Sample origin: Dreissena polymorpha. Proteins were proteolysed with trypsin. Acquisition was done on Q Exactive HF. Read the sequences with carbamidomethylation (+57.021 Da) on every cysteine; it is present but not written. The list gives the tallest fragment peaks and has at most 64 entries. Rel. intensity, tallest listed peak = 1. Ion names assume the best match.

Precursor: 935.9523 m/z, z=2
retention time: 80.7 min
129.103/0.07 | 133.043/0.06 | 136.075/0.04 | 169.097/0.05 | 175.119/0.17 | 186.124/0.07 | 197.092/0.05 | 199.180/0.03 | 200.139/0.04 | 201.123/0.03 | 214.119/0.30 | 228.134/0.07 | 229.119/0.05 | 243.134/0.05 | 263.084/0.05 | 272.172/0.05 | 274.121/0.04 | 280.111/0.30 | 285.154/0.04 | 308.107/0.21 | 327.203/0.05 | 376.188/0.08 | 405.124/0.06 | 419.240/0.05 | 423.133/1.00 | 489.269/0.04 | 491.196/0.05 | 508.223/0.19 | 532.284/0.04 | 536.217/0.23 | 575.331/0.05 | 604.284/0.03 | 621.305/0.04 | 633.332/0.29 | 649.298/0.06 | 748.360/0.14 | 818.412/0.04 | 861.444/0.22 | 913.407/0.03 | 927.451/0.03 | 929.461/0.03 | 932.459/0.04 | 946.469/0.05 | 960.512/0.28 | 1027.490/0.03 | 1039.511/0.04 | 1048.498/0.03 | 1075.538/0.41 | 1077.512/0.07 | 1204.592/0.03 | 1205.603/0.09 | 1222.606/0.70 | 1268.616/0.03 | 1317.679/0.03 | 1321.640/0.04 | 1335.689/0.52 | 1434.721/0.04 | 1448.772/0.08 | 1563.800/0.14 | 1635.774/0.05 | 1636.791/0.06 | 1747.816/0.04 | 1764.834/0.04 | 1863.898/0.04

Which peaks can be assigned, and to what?
175.12 y1
532.28 y4
633.33 y5
748.36 y6
861.44 y7
960.51 y8
1075.54 y9
1222.61 y10
1335.69 y11
1448.77 y12
1563.80 y13
308.11 b2
423.13 b3
536.22 b4
649.30 b5
1204.59 y10-H2O
1317.68 y11-H2O
405.12 b3-H2O
133.04 a1
280.11 a2
508.22 a4
621.31 a5
201.12 int(N[Deamidated]I-CO)
229.12 int(N[Deamidated]I)
376.19 int(FN[Deamidated]I)
489.27 int(FN[Deamidated]IL)

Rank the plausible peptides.
CFN[Deamidated]ILFDVIDTNKDR, secure

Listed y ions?
y1, y4, y5, y6, y7, y8, y9, y10, y11, y12 and y13.

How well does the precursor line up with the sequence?
theoretical_mz=935.9538; error=-1.6 ppm.

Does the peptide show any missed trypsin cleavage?
Uncut after K13; total 1.